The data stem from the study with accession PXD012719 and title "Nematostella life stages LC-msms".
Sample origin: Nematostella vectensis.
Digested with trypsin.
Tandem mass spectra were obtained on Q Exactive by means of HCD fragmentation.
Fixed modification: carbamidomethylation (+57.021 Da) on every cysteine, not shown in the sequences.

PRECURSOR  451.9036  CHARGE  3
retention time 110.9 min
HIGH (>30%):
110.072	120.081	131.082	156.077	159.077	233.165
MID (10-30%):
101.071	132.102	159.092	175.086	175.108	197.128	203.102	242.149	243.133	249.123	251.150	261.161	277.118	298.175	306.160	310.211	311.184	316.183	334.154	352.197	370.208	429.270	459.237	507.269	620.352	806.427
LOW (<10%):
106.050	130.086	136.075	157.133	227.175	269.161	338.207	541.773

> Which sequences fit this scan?
SALFEWLHTLH (confidence 99%)

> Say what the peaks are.
110.07 → imm(H)
120.08 → imm(F)
131.08 → a2
156.08 → y1
159.08 → b2
159.09 → imm(W)
233.17 → internal LF-CO
249.12 → internal FE-CO
251.15 → y2-H2O
261.16 → internal LF
269.16 → y2
277.12 → internal FE
352.20 → y3-H2O
370.21 → y3
459.24 → y7-H2O(2+)
507.27 → y4
541.77 → y8(2+)
620.35 → y5
806.43 → y6

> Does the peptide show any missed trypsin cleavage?
There are none.

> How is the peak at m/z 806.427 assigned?
Assignment for m/z 806.427: y6, i.e. the last 6 residues (WLHTLH), charge 1+.

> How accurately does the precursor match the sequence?
Since the calculated m/z is 451.9032, the error works out to +0.9 ppm.